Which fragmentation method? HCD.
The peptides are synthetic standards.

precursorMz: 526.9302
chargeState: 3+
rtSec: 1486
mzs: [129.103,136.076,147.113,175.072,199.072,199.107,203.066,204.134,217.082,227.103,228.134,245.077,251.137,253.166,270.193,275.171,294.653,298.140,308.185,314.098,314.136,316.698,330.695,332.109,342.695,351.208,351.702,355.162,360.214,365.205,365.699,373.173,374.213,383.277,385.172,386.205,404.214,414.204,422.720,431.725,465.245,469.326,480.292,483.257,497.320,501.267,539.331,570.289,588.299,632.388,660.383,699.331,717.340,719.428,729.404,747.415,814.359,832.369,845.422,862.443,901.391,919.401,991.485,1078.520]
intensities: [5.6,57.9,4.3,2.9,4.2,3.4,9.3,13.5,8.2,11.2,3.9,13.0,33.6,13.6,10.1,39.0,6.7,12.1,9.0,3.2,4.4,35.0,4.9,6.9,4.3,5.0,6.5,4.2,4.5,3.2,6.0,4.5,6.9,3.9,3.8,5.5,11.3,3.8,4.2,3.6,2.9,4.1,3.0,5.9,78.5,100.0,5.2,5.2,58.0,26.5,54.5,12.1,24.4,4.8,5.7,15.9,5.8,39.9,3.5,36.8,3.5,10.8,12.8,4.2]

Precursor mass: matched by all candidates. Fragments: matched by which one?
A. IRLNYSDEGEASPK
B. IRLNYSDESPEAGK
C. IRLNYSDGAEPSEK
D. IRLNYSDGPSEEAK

Answer: B

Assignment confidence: almost certain, 99%
Matched peaks:
129.103	y1-H2O
136.076	imm Y
147.113	y1
175.072	int SD-CO
199.072	int ES-H2O
199.107	int PE-CO
203.066	int SD
204.134	y2
217.082	int ES
227.103	int PE
228.134	int LN
245.077	int DE
251.137	y5++
253.166	b2-NH3
270.193	b2
275.171	y3
294.653	y6++
298.140	int PEA
314.098	int SDE-H2O
314.136	int ESP
330.695	b5++
332.109	int SDE
355.162	int PEAG
365.205	b6-H2O++
365.699	b6-NH3++
374.213	b6++
383.277	b3
385.172	int SPEA
386.205	y4-H2O
404.214	y4
422.720	b7-H2O++
431.725	b7++
469.326	a4
480.292	b4-NH3
483.257	y5-H2O
497.320	b4
501.267	y5
570.289	y6-H2O
588.299	y6
632.388	a5
660.383	b5
699.331	y7-H2O
717.340	y7
729.404	b6-H2O
747.415	b6
814.359	y8-H2O
832.369	y8
845.422	b7-NH3
862.443	b7
901.391	y9-H2O
919.401	y9
991.485	b8
1078.520	b9